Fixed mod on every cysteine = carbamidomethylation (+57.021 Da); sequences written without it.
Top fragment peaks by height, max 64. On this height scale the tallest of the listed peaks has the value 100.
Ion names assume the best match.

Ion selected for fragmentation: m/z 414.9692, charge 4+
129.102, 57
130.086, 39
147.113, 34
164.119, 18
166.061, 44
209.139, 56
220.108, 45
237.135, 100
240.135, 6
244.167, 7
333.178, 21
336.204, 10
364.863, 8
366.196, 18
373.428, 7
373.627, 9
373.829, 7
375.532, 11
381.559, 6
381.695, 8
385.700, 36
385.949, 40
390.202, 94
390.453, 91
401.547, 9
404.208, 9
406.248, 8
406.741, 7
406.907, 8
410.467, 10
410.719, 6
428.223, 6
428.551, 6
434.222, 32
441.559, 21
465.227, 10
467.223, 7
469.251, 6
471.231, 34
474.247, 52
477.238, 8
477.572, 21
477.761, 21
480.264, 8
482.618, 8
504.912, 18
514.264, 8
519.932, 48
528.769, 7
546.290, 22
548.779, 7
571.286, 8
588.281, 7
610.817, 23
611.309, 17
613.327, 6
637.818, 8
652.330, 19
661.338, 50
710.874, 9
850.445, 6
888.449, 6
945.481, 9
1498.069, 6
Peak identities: {"129.102": "y1-H2O", "130.086": "y1-NH3", "147.113": "y1", "209.139": "a2", "237.135": "b2", "333.178": "y3", "336.204": "b3", "390.202": "y13++++", "390.453": "y13++++ isotope", "410.467": "precursor-H2O++++", "410.719": "precursor-NH3++++", "434.222": "y4", "467.223": "internal-HVTE", "469.251": "y8-NH3++", "474.247": "y12+++", "477.761": "y8++", "519.932": "y13+++", "546.290": "y9++", "571.286": "y5", "610.817": "y10++", "652.330": "y6-H2O", "661.338": "y11++", "710.874": "y12++"}
Rank 1: VHVTEHQRVHTGEK (confident)
Modified residues: none; Molecular formula: C70H113N25O22; Theoretical neutral mass: 1655.8492 Da; Precursor mass error: -0.9 ppm; Share of listed intensity explained: 60%; Backbone bonds with an ion: 10 of 13; Organism: Homo sapiens; Precursor neutral mass: 1655.848 Da; Order not shown by the fragments: Q7-V9, G12-E13

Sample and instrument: Biological source: Homo sapiens. The sample: strain: U2OS; treatment: untreated; time: 0 h; extract: His10-SUMO-2 conjugate purification (denaturing). Peptides were generated by digestion with trypsin. MS2 fragmentation method: HCD.